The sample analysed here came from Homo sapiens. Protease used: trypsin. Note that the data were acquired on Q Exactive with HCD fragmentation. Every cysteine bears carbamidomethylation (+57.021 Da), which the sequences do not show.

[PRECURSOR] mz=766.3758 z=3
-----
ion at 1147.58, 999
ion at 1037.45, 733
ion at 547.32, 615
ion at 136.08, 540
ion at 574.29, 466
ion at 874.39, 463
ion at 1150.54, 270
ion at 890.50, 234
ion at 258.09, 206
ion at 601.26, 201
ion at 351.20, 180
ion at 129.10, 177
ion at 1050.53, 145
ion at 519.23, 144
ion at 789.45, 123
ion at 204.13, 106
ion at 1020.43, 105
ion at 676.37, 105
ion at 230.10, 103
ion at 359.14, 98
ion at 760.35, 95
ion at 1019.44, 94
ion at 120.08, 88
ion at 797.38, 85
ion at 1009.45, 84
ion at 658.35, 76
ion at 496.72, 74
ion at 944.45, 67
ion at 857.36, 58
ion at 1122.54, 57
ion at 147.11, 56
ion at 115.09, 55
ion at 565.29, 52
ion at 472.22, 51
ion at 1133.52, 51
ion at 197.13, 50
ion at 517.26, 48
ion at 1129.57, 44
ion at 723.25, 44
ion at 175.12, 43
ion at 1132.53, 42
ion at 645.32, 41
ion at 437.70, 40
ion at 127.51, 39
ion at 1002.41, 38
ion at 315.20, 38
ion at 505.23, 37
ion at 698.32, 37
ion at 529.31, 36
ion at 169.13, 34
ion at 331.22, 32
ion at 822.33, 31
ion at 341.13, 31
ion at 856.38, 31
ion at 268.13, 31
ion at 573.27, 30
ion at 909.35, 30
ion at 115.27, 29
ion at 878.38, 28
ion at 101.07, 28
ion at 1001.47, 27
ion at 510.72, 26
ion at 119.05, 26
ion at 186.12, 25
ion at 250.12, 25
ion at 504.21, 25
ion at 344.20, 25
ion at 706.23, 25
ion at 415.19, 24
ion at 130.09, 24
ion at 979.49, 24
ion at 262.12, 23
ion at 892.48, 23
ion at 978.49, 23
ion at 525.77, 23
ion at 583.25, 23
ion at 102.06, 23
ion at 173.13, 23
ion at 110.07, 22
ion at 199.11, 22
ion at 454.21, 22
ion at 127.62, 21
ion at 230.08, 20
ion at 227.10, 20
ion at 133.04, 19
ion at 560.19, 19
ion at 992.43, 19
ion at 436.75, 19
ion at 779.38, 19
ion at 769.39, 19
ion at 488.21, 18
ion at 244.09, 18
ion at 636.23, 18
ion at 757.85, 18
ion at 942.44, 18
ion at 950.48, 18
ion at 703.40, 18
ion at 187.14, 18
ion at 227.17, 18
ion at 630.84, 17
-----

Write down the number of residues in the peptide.
Length: 20 residues.

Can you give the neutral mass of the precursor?
2296.106 Da, where the mass equals 3 times (m/z − 1.00728).

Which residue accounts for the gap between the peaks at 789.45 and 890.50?
The difference is 101.05, which corresponds to threonine (T), residue mass 101.05.

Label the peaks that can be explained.
y1 (147.11), y2 (204.13), y3 (351.20), y5 (547.32), y6 (676.37), y7 (789.45), y8 (890.50), y9 (1050.53), y9++ (525.77), y10 (1147.58), y10++ (574.29), y11++ (630.84), y13++ (769.39), b3 (315.20), b5 (517.26), b6 (645.32), b7 (760.35), b8 (874.39), b8++ (437.70), b9 (1037.45), b9++ (519.23), b10 (1150.54), y1-H2O (129.10), y1-NH3 (130.09), y2-H2O (186.12), y6-H2O (658.35), y8-H2O++ (436.75), y10-H2O (1129.57), y10-H2O++ (565.29), b2-NH3 (199.11), b8-H2O (856.38), b8-NH3 (857.36), b9-H2O (1019.44), b9-NH3 (1020.43), b9-NH3++ (510.72), b10-H2O (1132.53), b10-NH3 (1133.52), a9 (1009.45), a10 (1122.54), PV-CO internal (169.13), PV internal (197.13), EP internal (227.10), DN internal (230.08), PC-CO internal (230.10), DQ internal (244.09), PC internal (258.09), PCT-H2O internal (341.13), PVF internal (344.20), PCT internal (359.14), IPCT internal (472.22), CTLE internal (504.21), PCTLE internal (601.26), PCTLEP internal (698.32), Imm-Q (101.07), Imm-E (102.06), Imm-F (120.08), Imm-C(cam) (133.04), Imm-Y (136.08)

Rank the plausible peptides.
KSVSDQDNYIPCTLEPVFGK (0.99)

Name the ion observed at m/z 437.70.
m/z 437.70 represents b8++, namely the first 8 residues (KSVSDQDN), charge 2+.

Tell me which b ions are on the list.
b3, b5, b6, b7, b8, b9 and b10.

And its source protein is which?
Dysferlin (DYSF, O75923), residues 1610 to 1629.